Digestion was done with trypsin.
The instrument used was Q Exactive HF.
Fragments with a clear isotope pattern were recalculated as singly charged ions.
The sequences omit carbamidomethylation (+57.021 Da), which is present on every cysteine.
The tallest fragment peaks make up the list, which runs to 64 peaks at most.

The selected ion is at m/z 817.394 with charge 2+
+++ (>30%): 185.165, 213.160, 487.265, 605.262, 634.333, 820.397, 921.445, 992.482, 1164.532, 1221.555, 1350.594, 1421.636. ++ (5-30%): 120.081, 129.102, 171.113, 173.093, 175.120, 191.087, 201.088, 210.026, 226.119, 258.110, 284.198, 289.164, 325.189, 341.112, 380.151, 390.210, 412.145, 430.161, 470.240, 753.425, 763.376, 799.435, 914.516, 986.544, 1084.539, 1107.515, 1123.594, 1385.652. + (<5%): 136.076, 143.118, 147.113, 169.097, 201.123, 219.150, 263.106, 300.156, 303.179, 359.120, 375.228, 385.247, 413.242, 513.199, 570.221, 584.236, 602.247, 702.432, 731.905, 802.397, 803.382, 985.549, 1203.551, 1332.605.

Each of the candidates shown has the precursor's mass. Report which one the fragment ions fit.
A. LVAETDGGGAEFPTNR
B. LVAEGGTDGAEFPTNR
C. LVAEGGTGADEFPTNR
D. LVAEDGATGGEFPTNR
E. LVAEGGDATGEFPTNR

E. Ion types: b and y; matched: 12 for A, 14 for B, 14 for C, 13 for D and 17 for E.

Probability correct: 99%
Peak identities: 120.081 Imm-F; 143.118 VA-CO internal; 171.113 VA internal; 173.093 AT internal; 175.120 y1; 185.165 a2; 201.088 AE internal; 213.160 b2; 258.110 AEG internal; 284.198 b3; 289.164 y2; 300.156 VAE internal; 359.120 EGGD internal; 385.247 a4; 390.210 y3; 413.242 b4; 470.240 y4-NH3; 487.265 y4; 634.333 y5; 763.376 y6; 820.397 y7; 921.445 y8; 992.482 y9; 1107.515 y10; 1164.532 y11; 1203.551 y12-H2O; 1221.555 y12; 1350.594 y13; 1421.636 y14